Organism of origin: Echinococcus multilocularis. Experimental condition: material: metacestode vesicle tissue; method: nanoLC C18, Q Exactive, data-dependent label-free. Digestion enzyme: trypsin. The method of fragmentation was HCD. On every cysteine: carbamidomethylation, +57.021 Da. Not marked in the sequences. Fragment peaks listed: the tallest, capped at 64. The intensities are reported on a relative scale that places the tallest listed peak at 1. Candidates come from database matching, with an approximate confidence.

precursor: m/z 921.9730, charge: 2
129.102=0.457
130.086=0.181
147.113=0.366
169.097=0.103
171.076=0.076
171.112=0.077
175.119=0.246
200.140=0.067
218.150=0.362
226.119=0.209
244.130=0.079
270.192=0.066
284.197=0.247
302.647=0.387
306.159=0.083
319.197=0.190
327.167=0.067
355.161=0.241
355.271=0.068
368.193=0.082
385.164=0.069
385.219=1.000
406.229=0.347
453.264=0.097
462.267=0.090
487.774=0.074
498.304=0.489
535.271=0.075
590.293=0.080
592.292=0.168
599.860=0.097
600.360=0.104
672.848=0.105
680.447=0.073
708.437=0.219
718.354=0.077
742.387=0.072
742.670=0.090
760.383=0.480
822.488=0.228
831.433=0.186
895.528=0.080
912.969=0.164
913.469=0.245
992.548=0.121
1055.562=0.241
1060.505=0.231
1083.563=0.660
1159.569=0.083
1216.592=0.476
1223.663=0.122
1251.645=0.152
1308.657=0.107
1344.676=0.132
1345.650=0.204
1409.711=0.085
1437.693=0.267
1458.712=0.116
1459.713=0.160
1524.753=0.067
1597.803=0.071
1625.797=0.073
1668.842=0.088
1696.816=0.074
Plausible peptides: {"RLDLPLNTCPAGESTAK": "99%"}
Mods: only the fixed ones; Formula: C77H131N23O27S; Calculated mass: 1841.9305 Da; Backbone bonds with an ion: 13 of 16; Order not fixed by the main ion series: R1-L2, P5-L6, P10-A11
Ion assignments: 147.113 is y1+ | 218.150 is y2+ | 319.197 is y3+ | 406.229 is y4+ | 535.271 is y5+ | 592.292 is y6+ | 760.383 is y8+ | 1345.650 is y13+ | 1458.712 is y14+ | 270.192 is b2+ | 385.219 is b3+ | 498.304 is b4+ | 708.437 is b6+ | 822.488 is b7+ | 462.267 is b8++ | 1083.563 is b9+ | 1251.645 is b11+ | 1308.657 is b12+ | 1437.693 is b13+ | 1524.753 is b14+ | 1625.797 is b15+ | 1696.816 is b16+ | 129.102 is y1-H2O+ | 130.086 is y1-NH3+ | 200.140 is y2-H2O+ | 1668.842 is y16-H2O+ | 368.193 is b3-NH3+ | 453.264 is b8-H2O++ | 680.447 is a6+ | 1055.562 is a9+ | 1223.663 is a11+ | 1409.711 is a13+ | 1597.803 is a15+ | 912.969 is p-H2O++ | 913.469 is p-NH3++ | 169.097 is int(PA) | 226.119 is int(PAG) | 355.161 is int(PAGE) | 1459.713 is y14+ 13C